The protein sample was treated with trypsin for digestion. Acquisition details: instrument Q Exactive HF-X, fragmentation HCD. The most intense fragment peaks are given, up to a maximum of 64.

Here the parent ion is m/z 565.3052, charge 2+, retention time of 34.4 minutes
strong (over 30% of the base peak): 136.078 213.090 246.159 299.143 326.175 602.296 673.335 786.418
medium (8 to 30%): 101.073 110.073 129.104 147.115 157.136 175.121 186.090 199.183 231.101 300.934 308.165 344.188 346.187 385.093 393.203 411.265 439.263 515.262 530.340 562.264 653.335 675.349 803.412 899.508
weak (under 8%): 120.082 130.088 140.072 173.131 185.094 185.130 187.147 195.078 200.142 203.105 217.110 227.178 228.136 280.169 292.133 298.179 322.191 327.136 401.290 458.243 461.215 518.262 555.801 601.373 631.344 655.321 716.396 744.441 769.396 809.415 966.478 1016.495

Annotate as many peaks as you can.
157.136 → IA-CO internal
175.121 → y(1)
185.130 → IA internal
199.183 → II-CO internal
203.105 → a(2)
213.090 → b(2)-H2O
227.178 → II internal
231.101 → b(2)
246.159 → y(2)
326.175 → b(3)-H2O
344.188 → b(3)
439.263 → b(4)-H2O
458.243 → y(4)
515.262 → y(5)
602.296 → y(6)
655.321 → y(7)-H2O
673.335 → y(7)
769.396 → y(8)-NH3
786.418 → y(8)
899.508 → y(9)

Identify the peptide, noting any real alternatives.
1) ETIIASGPDAR: 99%